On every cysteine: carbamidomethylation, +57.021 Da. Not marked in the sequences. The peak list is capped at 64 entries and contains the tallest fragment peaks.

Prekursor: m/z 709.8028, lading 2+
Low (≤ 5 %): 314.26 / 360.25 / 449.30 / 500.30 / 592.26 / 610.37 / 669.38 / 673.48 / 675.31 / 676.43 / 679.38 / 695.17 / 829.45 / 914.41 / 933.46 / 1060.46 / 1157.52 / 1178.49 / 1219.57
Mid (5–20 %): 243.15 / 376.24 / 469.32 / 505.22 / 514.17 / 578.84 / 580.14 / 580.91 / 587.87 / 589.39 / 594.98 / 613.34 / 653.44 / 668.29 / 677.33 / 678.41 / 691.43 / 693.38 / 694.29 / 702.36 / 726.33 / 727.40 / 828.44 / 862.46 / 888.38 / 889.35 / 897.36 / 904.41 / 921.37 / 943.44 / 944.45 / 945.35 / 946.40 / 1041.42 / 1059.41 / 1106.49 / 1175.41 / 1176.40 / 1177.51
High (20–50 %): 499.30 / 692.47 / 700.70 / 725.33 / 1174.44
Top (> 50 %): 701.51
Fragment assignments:
mz,ion
376.24,y3 +SNR
505.22,y4 +E
668.29,y5 +Y
725.33,y6 +G
888.38,y7 +Y
945.35,y8 +G
1059.41,y9 +N
1174.44,y10 +D
587.87,y10^2
653.44,y11^2 +M
360.25,b3 +IMD
694.29,b6 +NGY
914.41,b8 +GY
1041.42,y9-H2O
1157.52,y10-NH3
514.17,b5-NH3
677.33,b6-NH3
897.36,b8-NH3
700.70,p-H2O^2
669.38,y5 13C
678.41,b6-NH3 13C
695.17,b6 13C
726.33,y6 13C
889.35,y7 13C
946.40,y8 13C
1060.46,y9 13C
1175.41,y10 13C
Sequence: IMDNGYGYESNR (confidence 99%)
Mods: none | Theoretical neutral mass: 1417.5932 Da | Error: -1.5 ppm | Intensity explained: 41% | Bonds covered: 9 of 11 | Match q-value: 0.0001 | Measured neutral mass: 1417.591 Da | Order taken from the database: S10-R12

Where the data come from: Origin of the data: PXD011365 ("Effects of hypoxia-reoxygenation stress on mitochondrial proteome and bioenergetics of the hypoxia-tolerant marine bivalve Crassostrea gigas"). This sample is of Magallana gigas origin. Conditions of this sample: material: gill mitochondria; extract: phosphoprotein-enriched mitochondrial proteins. The digesting enzyme was trypsin. Fragments were measured at unit resolution, so match them within 0.5 m/z.